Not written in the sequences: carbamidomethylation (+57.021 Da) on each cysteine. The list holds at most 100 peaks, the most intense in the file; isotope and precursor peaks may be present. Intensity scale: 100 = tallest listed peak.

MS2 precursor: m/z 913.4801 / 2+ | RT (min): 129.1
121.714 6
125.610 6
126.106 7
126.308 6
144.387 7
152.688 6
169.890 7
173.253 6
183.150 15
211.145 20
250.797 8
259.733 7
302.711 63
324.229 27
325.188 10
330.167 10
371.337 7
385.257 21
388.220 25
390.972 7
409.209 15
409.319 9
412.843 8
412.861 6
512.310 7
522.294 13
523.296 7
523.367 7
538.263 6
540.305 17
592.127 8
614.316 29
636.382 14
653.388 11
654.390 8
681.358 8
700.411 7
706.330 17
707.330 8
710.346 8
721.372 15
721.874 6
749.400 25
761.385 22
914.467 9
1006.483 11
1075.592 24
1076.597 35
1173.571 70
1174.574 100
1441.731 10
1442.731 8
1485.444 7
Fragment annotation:
y3	385.257
y6	706.330
y11	1173.571
b3	330.167
b5	540.305
b6	653.388
y11-H3PO4	1075.592
b4-H2O	409.209
b5-H2O	522.294
a5	512.310
int PLL	324.229
b5-H2O isotope	523.296
b6 isotope	654.390
y6 isotope	707.330
y11 isotope	1174.574
Match: LSEPLLPAGLEPGS[+79.9663]PLR
Probability: 90%
Close rivals: none
PTMs: phosphorylation on S14
Elemental formula: C79H133N20O27P
Monoisotopic mass: 1824.9387 Da
Mass error: +3.8 ppm
Matched intensity: 43%
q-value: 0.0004
Protein match: Isoform 3 of Protein tweety homolog 1 (TTYH1, Q9H313-3)
Protein positions: 434-450
Organism: Homo sapiens

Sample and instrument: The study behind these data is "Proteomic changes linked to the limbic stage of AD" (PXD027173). The specimen is from Homo sapiens. The sample: material: brain tissue, perirhinal cortex; clinical group: Alzheimer's disease (Braak stage III-IV); extract: Fe(III)-IMAC phosphopeptide enrichment. The protease here was trypsin. Instrument: Q Exactive HF; fragmentation: HCD.